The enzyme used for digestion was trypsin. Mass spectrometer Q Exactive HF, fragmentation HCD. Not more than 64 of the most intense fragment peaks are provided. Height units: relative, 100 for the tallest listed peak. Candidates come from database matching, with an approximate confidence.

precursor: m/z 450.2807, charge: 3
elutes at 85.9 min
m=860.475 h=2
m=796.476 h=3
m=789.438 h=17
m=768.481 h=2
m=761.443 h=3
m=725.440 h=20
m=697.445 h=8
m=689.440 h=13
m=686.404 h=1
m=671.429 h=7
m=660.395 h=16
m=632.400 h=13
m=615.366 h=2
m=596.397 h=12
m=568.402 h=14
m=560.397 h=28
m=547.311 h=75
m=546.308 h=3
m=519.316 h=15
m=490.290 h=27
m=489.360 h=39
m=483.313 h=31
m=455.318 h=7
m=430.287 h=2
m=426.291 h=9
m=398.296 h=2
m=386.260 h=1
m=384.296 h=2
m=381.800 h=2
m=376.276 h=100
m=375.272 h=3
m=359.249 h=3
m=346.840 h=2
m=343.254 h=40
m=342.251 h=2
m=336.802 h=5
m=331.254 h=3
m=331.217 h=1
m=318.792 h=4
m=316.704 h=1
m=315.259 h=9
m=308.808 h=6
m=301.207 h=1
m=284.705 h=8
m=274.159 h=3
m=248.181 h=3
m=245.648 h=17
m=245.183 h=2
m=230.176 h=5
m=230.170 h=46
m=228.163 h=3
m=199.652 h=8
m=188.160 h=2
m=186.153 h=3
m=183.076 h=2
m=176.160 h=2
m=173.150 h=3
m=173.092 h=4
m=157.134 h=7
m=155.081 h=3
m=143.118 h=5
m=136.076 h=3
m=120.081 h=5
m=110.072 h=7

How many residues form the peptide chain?
Its length is 8 residues.

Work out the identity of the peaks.
376.276 = y1; 489.360 = y2; 245.183 = y2^2; 560.397 = y3; 689.440 = y4; 343.254 = b1; 490.290 = b2; 547.311 = b3; 660.395 = b4; 789.438 = b5; 860.475 = b6; 359.249 = y1-NH3; 671.429 = y4-H2O; 426.291 = b2-CH4SO; 483.313 = b3-CH4SO; 596.397 = b4-CH4SO; 725.440 = b5-CH4SO; 796.476 = b6-CH4SO; 315.259 = a1; 519.316 = a3; 632.400 = a4; 761.443 = a5; 230.170 = whole tag

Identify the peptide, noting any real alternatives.
- [+229.1629]-LM[+15.9949]GLEALK[+229.1629] | 99%